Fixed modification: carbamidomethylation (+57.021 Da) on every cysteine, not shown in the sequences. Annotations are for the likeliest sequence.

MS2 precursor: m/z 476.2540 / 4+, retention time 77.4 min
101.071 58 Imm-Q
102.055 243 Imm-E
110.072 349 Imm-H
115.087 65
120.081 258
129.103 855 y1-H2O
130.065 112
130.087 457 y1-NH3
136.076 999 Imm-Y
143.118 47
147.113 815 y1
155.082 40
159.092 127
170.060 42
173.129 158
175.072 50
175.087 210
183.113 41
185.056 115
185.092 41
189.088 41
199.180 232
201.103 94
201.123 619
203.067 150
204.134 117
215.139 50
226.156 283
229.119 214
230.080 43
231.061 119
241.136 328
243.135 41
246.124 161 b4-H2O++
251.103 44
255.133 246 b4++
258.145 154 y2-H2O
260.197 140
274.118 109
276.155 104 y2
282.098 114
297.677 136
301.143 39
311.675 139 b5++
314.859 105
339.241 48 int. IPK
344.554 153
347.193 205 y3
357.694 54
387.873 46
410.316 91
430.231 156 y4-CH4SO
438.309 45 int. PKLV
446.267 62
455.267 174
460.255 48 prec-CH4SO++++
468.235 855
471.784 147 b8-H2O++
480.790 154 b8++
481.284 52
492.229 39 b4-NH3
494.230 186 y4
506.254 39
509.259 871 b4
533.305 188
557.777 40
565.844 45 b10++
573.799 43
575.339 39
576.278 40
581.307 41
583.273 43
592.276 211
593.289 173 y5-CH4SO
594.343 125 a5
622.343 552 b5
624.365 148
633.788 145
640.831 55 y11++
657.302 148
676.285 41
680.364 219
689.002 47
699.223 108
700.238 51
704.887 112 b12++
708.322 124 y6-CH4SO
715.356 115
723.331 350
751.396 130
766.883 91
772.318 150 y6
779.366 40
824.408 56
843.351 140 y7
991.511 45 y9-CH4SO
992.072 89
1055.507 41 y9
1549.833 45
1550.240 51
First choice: SRQHIPKLVADYM(ox)AEK (99%)
Monoisotopic mass: 1900.9829 Da | Error: +2.1 ppm | Bond coverage: 10 of 15 | From protein: Alcohol dehydrogenase 6 (ADH6, P28332) | Location: 325-340 | Measured neutral mass: 1900.987 Da | Order not shown by the fragments: S1-H4, P6-K7, D11-Y12

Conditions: Sample organism: Homo sapiens. Protease used: trypsin. The fragmentation method was HCD.